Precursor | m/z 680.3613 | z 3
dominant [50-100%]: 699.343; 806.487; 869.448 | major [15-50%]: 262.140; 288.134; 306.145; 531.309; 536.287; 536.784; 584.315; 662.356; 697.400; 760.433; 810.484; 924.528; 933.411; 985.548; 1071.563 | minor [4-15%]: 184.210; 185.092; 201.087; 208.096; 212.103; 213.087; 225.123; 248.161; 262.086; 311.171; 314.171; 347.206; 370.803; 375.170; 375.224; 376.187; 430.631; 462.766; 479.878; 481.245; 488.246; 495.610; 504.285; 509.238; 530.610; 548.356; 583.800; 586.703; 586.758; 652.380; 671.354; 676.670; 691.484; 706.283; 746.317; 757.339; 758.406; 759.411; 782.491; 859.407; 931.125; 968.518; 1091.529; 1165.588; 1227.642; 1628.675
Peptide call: RQAVELLNM[+15.9949]VGIPNPSER
Match confidence: very strong
Chemical formula: C86H147N27O28S; Calculated monoisotopic mass: 2038.0630 Da; Matched intensity: 37%; Source protein: Peptide ABC transporter, ATP-binding protein (CT0655, Q8KEN2); Location: 131-148; Observed mass: 2038.062 Da; Residues whose order the peaks leave open: R1-E5, P13-N14, P15-R18
Interpreted peaks: 699.343 is y6, 869.448 is y8, 697.400 is b6, 924.528 is b8, 584.315 is b5, 662.356 is b12-NH3++, 1071.563 is b9, 810.484 is b7, 536.287 is b9++, 968.518 is y9, 488.246 is y4, 375.170 is int(LNM[+15.9949]), 782.491 is a7, 462.766 is b8++, 1227.642 is b11

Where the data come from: The sample is from Chlorobaculum tepidum TLS. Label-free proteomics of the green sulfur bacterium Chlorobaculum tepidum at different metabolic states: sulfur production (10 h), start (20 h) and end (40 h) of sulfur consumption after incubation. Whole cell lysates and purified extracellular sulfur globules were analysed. Digest: trypsin. Fragmentation by HCD.